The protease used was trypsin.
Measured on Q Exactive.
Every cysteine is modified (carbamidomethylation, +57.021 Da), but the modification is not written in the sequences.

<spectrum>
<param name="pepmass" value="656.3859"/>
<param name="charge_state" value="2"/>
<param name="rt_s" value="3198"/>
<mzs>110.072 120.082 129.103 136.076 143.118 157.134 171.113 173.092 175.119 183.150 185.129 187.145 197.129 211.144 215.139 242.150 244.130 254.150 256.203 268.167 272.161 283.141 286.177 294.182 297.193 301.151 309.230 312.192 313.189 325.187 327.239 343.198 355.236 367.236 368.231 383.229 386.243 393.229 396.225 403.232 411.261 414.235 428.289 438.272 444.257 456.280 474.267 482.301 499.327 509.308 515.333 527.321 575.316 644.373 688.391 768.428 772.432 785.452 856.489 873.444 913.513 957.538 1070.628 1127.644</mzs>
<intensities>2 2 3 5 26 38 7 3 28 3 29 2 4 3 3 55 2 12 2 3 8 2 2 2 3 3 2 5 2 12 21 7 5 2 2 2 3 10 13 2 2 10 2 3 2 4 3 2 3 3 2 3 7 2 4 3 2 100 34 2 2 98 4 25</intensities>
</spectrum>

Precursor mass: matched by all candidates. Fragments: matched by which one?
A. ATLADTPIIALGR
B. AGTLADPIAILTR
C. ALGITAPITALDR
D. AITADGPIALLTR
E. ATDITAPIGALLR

The peptide is ALGITAPITALDR (C).

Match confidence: 99%
Peak assignments:
143.118 internal-LG-CO
157.134 a(2)+
171.113 internal-LG
173.092 internal-TA
175.119 y(1)+
183.150 internal-PI-CO
185.129 b(2)+
187.145 internal-IT-CO
197.129 internal-IT-H2O
211.144 internal-PI
215.139 internal-IT
242.150 b(3)+
254.150 internal-GIT-H2O
268.167 internal-ITA-H2O
272.161 internal-GIT
286.177 internal-ITA
294.182 internal-PIT-H2O
312.192 internal-PIT
327.239 a(4)+
343.198 internal-GITA
355.236 b(4)+
383.229 internal-ITAP
393.229 y(7)++
403.232 y(3)+
428.289 a(5)+
438.272 b(5)-H2O+
456.280 b(5)+
474.267 y(4)+
499.327 a(6)+
509.308 b(6)-H2O+
527.321 b(6)+
575.316 y(5)+
768.428 y(7)-NH3+
785.452 y(7)+
856.489 y(8)+
957.538 y(9)+
1070.628 y(10)+
1127.644 y(11)+